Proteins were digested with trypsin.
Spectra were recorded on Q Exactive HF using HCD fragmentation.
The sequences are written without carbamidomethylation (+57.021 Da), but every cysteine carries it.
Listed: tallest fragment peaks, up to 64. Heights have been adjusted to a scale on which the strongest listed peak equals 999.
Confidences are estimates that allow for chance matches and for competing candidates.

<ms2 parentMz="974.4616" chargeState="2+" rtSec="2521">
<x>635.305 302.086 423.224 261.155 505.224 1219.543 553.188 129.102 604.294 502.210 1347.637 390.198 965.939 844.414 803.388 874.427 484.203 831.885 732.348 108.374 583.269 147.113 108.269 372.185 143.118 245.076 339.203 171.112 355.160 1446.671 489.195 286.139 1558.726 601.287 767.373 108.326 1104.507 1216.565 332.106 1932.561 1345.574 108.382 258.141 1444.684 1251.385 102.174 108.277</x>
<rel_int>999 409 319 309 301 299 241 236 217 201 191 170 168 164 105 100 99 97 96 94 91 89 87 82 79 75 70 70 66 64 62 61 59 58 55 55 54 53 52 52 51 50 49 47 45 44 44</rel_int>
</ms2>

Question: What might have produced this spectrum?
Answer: AVDESVKDETAAQVDENK
Confidence: 99%
Could also be: n/a

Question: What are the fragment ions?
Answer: [(147.113, "y1"), (261.155, "y2"), (390.198, "y3"), (505.224, "y4"), (604.294, "y5"), (732.348, "y6"), (803.388, "y7"), (874.427, "y8"), (1104.507, "y10"), (1219.543, "y11"), (1347.637, "y12"), (767.373, "y14++"), (831.885, "y15++"), (171.112, "b2"), (286.139, "b3"), (502.210, "b5"), (601.287, "b6"), (844.414, "b8"), (1216.565, "b12"), (1558.726, "b15"), (129.102, "y1-H2O"), (372.185, "y3-H2O"), (484.203, "b5-H2O"), (583.269, "b6-H2O"), (143.118, "a2"), (258.141, "a3"), (965.939, "precursor-NH3++"), (245.076, "internal DE"), (332.106, "internal DES")]

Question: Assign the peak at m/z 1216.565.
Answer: It is b12 at m/z 1216.565: the first 12 residues (AVDESVKDETAA), charge 1+.